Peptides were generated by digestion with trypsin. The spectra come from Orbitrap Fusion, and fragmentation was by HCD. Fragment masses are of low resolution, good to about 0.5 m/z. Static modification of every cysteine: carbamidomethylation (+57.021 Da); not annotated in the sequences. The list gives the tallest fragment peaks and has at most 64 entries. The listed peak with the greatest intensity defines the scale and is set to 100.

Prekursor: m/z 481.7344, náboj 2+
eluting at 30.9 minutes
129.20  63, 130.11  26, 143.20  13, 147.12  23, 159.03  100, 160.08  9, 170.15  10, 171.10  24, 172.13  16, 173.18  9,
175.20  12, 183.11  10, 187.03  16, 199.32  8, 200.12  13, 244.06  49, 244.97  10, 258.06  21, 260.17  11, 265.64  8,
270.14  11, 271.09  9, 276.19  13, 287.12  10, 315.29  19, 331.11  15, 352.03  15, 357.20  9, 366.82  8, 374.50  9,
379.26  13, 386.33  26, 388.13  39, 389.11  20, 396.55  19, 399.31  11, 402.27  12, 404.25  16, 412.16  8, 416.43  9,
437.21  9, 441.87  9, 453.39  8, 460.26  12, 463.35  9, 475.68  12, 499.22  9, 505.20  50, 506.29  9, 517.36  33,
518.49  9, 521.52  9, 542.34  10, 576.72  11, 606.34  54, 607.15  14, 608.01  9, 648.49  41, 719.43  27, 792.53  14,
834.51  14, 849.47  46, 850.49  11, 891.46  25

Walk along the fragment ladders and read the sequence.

The precursor sits at m/z 481.7344 with charge 2+, so the neutral mass is 961.454 Da.

y ions in order from the C-terminus, measured from water plus a proton (19.018):
y1 147.12: +128.10 = K/Q
y2 260.17: +113.05 = L/I
y3 331.11: +70.94 = A
y4 402.27: +71.16 = A
y5 517.36: +115.09 = D
y6 648.49: +131.13 = M
y7 719.43: +70.94 = A
y8 834.51: +115.08 = D
y9 891.46: +56.95 = G
How far from the last y ion to MH+? 71.00 = A

b ladder, starting at 1.007 for a proton, read from the N-terminus:
b? 129.20: +128.19 = a mass that would fit K/Q, or A + G
b? 244.06: +114.86 = D
b? 315.29: +71.23 = A

It matches AGDAMDAALK, which is 961.454 Da by calculation. The steps do not tell L from I or K from Q, so the letters chosen there are not shown by the ladders.

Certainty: 0.99
Fragment matches:
129.20	b2
147.12	y1
244.06	b3
260.17	y2
287.12	a4
315.29	b4
331.11	y3
402.27	y4
517.36	y5
518.49	y5 13C
648.49	y6
719.43	y7
834.51	y8
891.46	y9